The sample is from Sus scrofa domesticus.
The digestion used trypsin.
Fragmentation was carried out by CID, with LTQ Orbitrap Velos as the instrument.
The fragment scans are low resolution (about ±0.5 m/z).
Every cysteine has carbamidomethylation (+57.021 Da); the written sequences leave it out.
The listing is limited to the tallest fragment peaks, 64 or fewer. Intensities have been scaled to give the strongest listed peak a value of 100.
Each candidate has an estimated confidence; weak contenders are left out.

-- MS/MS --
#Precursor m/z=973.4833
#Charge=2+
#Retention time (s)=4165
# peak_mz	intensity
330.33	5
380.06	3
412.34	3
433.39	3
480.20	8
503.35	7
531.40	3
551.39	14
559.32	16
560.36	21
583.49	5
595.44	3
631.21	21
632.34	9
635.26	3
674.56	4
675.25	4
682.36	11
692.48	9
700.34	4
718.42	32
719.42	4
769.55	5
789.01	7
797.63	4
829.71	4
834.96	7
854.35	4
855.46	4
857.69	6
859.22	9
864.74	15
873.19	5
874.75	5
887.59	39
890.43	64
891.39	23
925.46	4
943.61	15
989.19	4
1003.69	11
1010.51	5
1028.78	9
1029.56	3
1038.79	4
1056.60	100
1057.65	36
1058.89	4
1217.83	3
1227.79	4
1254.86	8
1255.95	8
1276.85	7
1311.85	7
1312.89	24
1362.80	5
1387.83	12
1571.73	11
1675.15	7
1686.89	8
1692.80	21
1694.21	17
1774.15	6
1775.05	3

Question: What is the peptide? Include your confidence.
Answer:
1) RPSAFPLSSLPTGPYDSPG (almost certain)

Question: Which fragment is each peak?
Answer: 412.34 b4; 531.40 a5; 559.32 b5; 635.26 y6; 692.48 y7; 769.55 b7; 887.59 b17²⁺; 890.43 y9; 891.39 y9+i; 925.46 b9-H2O; 943.61 b9; 1003.69 y10; 1038.79 b10-H2O; 1056.60 b10; 1057.65 b10+i; 1254.86 b12; 1311.85 b13; 1387.83 y14; 1571.73 b15; 1686.89 b16; 1692.80 y17; 1774.15 b17; 1775.05 b17+i

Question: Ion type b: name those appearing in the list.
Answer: b4, b5, b7, b9, b10, b12, b13, b15, b16 and b17.

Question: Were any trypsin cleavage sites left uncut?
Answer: Zero missed sites.

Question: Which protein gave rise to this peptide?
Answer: Uncharacterized protein (A0A8D1L8S2), residues 259 to 277.